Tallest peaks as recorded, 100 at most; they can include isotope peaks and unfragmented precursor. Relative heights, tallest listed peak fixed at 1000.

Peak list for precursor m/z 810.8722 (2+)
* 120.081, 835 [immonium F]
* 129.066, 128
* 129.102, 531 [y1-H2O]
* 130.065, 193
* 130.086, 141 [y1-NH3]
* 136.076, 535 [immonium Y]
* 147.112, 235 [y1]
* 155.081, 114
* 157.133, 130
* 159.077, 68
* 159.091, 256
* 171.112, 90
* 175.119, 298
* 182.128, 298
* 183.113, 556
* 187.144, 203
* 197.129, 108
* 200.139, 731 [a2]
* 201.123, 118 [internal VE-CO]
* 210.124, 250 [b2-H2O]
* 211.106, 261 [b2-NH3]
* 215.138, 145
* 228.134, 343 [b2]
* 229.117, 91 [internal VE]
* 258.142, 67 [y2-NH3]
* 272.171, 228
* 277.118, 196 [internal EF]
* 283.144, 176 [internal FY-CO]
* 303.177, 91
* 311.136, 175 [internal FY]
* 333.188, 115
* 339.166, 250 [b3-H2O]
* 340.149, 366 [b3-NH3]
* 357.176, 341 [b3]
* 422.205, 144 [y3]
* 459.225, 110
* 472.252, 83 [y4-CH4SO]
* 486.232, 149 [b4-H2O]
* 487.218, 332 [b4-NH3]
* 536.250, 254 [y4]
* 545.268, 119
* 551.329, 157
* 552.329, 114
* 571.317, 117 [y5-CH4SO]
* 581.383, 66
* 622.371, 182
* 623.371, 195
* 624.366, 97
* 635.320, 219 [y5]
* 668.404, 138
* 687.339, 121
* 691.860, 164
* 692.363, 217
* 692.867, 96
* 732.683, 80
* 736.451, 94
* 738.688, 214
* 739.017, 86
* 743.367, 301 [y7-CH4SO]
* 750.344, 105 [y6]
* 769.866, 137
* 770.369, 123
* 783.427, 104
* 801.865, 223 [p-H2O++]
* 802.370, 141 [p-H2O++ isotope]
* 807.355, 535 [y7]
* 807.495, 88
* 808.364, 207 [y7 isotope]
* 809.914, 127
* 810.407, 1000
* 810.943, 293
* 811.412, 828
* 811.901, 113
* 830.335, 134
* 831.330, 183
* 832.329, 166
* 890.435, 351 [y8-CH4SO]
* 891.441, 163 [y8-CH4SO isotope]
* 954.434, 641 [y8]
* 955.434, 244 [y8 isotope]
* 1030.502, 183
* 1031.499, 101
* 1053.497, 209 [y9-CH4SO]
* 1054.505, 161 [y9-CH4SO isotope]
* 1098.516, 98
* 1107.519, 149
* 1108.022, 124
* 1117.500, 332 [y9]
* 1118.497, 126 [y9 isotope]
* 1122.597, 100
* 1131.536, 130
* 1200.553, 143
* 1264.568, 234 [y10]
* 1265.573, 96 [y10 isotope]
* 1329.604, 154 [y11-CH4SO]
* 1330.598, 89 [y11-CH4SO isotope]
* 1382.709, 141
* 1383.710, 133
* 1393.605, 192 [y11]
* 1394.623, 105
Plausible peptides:
1. QVEFYFGDVNM[Oxidation]QK: 99%
Precursor mass error: +0.5 ppm | Share of listed intensity explained: 53% | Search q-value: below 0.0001 | Protein match: La protein homolog (100121050, A0A7M7IYU5) | Protein positions: 74-86 | Taxon: Nasonia vitripennis | Observed mass: 1619.730 Da

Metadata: Material from Nasonia vitripennis was analysed. The digesting enzyme was trypsin. The instrument used was Q Exactive HF.